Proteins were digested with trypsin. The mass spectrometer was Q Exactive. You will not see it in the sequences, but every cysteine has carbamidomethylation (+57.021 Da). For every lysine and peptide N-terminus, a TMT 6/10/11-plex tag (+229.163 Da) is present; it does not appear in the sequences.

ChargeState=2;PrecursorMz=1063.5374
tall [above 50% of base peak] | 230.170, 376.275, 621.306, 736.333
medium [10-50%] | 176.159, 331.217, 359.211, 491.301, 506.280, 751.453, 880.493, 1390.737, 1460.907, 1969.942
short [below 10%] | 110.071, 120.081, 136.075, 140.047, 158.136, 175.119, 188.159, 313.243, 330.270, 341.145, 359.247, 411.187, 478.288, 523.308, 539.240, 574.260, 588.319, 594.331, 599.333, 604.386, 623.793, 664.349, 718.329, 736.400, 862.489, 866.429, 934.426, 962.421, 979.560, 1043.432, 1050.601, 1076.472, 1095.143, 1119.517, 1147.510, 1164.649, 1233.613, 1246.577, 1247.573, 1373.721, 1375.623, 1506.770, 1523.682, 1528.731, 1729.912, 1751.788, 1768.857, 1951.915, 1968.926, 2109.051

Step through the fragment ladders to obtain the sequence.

The precursor ion at m/z 1063.5374 carries charge 2+, so its neutral mass is 2125.060 Da.

y fragments, read from the C-terminus, starting with one water and one proton (19.018):
y1 376.275: +357.257 = K(+229.16)
y2 491.301: +115.026 = D
y3 604.386: +113.085 = L/I
y4 751.453: +147.067 = F
y5 880.493: +129.040 = E
y6 979.560: +99.067 = V
y7 1050.601: +71.041 = A
y8 1164.649: +114.048 = N
y10 1390.737: +226.088 = a gap that fits E + P (order open)
From the final y ion to the whole peptide (MH+): 735.33 = a gap of unknown composition

b series, read from the N-terminus, starting from a proton (1.007):
b1 359.211: +358.204 = E with the terminal +229.16
b2 506.280: +147.069 = F
b3 621.306: +115.026 = D
b4 736.333: +115.027 = D
b6 962.421: +226.088 = a gap that fits E + P (order open)
b7 1076.472: +114.051 = N
b8 1147.510: +71.038 = A
b9 1246.577: +99.067 = V
b10 1375.623: +129.046 = E

Reading, N- to C-terminus: EFDD(226.088 Da)NAVEFLDK (unresolved stretches are given as masses). Each L may be isoleucine.

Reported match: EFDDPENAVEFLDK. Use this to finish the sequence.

226.088: PE, 226.095 by calculation
Peptide mass: 2125.062 Da (calculated).

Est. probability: 99%
Annotated peaks:
120.08 imm(F)
230.17 cleaved tag
331.22 a1
341.15 int. PEN
359.21 b1
359.25 y1-NH3
376.28 y1
478.29 a2
491.30 y2
506.28 b2
604.39 y3
621.31 b3
718.33 b4-H2O
736.33 b4
751.45 y4
862.49 y5-H2O
880.49 y5
962.42 b6
979.56 y6
1050.60 y7
1076.47 b7
1119.52 a8
1147.51 b8
1164.65 y8
1246.58 b9
1373.72 y10-NH3
1375.62 b10
1390.74 y10